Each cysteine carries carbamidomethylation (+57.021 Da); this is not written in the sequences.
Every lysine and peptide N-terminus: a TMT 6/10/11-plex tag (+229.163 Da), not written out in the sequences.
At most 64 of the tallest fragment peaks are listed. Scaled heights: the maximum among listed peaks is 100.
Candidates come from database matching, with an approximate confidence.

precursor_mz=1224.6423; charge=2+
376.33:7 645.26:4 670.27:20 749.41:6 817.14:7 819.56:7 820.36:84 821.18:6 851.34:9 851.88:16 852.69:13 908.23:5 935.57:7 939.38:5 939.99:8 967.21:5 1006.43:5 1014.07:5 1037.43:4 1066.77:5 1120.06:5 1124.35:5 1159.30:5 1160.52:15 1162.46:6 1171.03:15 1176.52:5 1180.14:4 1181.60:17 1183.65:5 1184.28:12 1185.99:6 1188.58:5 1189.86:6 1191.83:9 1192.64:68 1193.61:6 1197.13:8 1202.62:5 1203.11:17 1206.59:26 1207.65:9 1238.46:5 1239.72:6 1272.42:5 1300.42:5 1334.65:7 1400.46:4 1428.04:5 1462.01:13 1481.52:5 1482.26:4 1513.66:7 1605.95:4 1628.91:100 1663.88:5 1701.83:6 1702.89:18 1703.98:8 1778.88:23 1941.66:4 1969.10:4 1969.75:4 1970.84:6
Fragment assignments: 376.33: y1 +K, 935.57: y6, 1176.52: y8 +QL, 1334.65: y10 +SA, 1778.88: y14, 670.27: b4, 1272.42: b10, 1400.46: b11 +Q, 1513.66: b12 +L, 1628.91: b13 +D, 1663.88: y13-H2O, 749.41: b5-H2O, 939.38: a7, 820.36: y5 or b6-H2O
Peptide call: SHSEPAEFSAQLDPSFIK
Probability correct: 99%
PTMs: only the fixed ones | Molecular formula: C105[13C]8H172N24[15N]2O34 | Monoisotopic mass: 2447.2738 Da | Precursor error: -1.5 ppm | Backbone bonds with an ion: 7 of 17 | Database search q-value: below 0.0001 | Source protein: 3-mercaptopyruvate sulfurtransferase (Mpst, Q99J99) | Location: 147-164 | Observed mass: 2447.270 Da | Stretches of unproven order: S1-E4, P5-F8, S9-A10, P14-I17

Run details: In terms of species, the sample is from Mus musculus. Digestion was done with trypsin. Instrument used: Orbitrap Eclipse. Fragmentation used: CID. Fragment masses are of low resolution, good to about 0.5 m/z.